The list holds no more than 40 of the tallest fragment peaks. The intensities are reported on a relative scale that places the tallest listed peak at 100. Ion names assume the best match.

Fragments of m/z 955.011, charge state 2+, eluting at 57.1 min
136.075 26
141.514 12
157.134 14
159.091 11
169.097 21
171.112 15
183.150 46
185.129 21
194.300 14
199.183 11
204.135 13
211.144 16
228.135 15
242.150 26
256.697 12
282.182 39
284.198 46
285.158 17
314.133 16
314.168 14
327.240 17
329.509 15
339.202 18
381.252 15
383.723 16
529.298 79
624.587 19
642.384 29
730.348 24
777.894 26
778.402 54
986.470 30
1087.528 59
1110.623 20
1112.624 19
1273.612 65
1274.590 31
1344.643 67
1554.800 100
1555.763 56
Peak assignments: 204.135 is y2, 529.298 is y5, 642.384 is y6, 986.470 is y9, 1087.528 is y10, 1273.612 is y11, 1344.643 is y12, 1554.800 is y14, 777.894 is y14^2, 171.112 is b2, 284.198 is b3, 157.134 is IA-CO internal, 169.097 is AP internal, 183.150 is PI-CO internal, 185.129 is IA internal, 211.144 is PI internal, 242.150 is GIA internal, 282.182 is IAP internal, 339.202 is GIAP internal, 159.091 is immonium W
Best hit: LGIAPIAWTNDDLPDLGK
Confidence: 99%
Modified residues: none
Calculated mass: 1907.9993 Da
Share of listed intensity explained: 64%
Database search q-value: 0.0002
Protein match: Inosose dehydratase (iolE, B0MFL3)
Position in protein: 9-26
Protein's organism: Anaerostipes caccae
Order not shown by the fragments: L1-G2, P5-I6, N10-D12, P14-L16, G17-K18

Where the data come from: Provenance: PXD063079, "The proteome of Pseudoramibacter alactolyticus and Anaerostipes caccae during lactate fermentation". Organisms in this study: Anaerostipes caccae and Pseudoramibacter alactolyticus. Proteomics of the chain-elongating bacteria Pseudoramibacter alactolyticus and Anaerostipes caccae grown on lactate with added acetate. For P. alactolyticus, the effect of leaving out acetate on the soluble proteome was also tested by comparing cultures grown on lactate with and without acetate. The sample: material: cells; time: mid-exponential phase. The digestion used trypsin. Data were collected with HCD fragmentation on Q Exactive.